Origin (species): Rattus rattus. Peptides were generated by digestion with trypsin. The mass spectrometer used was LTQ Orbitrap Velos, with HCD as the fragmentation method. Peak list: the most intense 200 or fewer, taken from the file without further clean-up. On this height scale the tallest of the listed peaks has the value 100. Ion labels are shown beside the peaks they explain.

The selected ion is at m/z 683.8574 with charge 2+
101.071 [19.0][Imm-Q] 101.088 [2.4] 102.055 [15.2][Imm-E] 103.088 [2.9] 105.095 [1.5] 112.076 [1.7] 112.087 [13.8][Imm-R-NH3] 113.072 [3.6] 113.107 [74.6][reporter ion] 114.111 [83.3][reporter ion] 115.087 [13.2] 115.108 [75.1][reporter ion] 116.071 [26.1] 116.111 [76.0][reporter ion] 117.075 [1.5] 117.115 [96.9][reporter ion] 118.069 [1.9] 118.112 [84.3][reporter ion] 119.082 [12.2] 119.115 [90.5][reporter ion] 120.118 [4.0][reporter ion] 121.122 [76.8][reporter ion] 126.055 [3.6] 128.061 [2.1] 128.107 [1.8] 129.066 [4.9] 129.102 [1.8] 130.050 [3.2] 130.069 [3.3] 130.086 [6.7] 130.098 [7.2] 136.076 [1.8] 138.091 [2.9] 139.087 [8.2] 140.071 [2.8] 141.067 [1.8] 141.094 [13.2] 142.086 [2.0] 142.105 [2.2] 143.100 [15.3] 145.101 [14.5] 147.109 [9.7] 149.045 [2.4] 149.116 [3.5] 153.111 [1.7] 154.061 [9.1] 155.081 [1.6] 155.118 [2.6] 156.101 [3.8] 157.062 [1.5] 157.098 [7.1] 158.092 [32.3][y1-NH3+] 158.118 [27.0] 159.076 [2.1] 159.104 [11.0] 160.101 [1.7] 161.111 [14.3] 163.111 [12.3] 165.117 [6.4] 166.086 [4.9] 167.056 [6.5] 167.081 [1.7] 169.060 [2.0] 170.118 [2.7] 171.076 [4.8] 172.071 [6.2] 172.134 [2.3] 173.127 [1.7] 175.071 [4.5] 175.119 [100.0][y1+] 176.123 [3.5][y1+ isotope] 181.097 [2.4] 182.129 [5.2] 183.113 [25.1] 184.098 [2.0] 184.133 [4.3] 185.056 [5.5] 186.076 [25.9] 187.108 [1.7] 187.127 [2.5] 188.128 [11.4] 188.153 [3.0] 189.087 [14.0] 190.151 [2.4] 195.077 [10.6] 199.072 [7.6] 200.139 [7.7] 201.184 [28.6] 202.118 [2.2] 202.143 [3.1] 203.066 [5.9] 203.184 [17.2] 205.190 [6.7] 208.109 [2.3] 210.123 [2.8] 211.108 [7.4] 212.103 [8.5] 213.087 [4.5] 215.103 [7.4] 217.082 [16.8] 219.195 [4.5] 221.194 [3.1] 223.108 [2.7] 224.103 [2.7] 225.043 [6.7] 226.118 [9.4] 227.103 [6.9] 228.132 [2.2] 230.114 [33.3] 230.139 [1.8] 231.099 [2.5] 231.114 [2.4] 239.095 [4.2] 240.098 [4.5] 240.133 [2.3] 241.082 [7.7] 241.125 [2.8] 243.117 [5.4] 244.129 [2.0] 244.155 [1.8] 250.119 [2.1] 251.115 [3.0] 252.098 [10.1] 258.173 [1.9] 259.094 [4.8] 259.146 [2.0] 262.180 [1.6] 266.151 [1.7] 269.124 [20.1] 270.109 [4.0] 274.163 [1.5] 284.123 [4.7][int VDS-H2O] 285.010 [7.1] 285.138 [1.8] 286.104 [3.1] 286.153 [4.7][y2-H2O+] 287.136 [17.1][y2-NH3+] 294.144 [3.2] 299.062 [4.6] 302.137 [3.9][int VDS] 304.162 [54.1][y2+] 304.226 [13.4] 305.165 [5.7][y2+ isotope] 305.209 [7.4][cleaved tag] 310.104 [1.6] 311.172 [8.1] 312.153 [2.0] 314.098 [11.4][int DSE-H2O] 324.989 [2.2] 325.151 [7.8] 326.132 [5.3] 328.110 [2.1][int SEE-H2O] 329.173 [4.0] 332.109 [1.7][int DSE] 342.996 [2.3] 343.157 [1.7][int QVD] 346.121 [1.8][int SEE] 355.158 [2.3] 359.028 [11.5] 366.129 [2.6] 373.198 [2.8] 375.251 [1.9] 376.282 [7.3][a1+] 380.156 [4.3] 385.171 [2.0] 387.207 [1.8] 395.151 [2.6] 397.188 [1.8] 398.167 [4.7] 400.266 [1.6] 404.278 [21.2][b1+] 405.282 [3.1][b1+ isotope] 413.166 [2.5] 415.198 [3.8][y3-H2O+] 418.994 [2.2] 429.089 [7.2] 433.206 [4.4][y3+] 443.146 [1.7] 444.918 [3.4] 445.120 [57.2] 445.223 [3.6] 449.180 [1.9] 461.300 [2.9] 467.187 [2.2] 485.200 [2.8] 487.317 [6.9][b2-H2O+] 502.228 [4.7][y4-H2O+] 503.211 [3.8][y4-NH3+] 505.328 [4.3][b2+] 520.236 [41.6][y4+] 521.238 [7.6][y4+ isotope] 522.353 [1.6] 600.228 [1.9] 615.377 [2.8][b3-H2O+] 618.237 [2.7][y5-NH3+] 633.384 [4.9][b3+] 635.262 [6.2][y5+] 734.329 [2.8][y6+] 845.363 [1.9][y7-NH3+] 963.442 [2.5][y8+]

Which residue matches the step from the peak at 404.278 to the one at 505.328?
The distance between the peaks is 101.050, which fits the residue mass of threonine (T), 101.048.

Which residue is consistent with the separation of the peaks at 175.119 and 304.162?
The peaks are 129.043 apart, matching glutamate (E) with residue mass 129.043.

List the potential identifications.
[iTRAQ8plex]-VTQVDSEER - 0.99

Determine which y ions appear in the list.
y1, y2, y3, y4, y5, y6 and y8.

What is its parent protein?
Nuclear envelope integral membrane protein 1 (Nemp1, M0R7R7, Rattus norvegicus), residues 94 to 102.

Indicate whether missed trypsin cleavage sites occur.
No missed sites.

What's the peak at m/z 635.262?
Ion: y5+. m/z: 635.262. Corresponds to the last 5 residues (DSEER), charge 1+.